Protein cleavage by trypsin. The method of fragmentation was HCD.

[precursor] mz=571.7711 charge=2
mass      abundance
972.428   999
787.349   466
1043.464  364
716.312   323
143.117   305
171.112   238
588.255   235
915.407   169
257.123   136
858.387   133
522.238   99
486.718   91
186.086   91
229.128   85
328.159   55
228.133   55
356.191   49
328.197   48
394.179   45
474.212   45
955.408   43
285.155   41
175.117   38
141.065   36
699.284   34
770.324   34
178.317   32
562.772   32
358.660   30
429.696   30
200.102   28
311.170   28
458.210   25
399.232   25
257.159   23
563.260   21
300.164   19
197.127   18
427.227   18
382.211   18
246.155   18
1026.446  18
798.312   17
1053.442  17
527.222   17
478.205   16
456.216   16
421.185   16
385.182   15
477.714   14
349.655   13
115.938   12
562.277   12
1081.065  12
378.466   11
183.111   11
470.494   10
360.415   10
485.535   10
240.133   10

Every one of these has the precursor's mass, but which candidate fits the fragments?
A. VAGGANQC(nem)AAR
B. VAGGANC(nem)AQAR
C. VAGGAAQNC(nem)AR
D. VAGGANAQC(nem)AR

VAGGAAQNC(nem)AR, labeled C. Match counts for b and y ions: 16 for A, 16 for B, 21 for C and 17 for D.

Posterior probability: 99%
Ion assignments: 143.117 a2, 171.112 b2, 175.117 y1, 186.086 int AGG, 200.102 int AQ, 228.133 b3, 229.128 y2-NH3, 246.155 y2, 257.123 int AGGA, 257.159 a4, 285.155 b4, 328.159 int GAAQ, 328.197 a5, 356.191 b5, 358.660 y5 2+, 385.182 int AAQN, 394.179 y6 2+, 399.232 a6, 421.185 y7-NH3 2+, 427.227 b6, 429.696 y7 2+, 458.210 y8 2+, 474.212 y3, 478.205 y9-NH3 2+, 486.718 y9 2+, 522.238 y10 2+, 563.260 parent-NH3 2+, 588.255 y4, 699.284 y5-NH3, 716.312 y5, 770.324 y6-NH3, 787.349 y6, 858.387 y7, 915.407 y8, 955.408 y9-NH3, 972.428 y9, 1026.446 y10-NH3, 1043.464 y10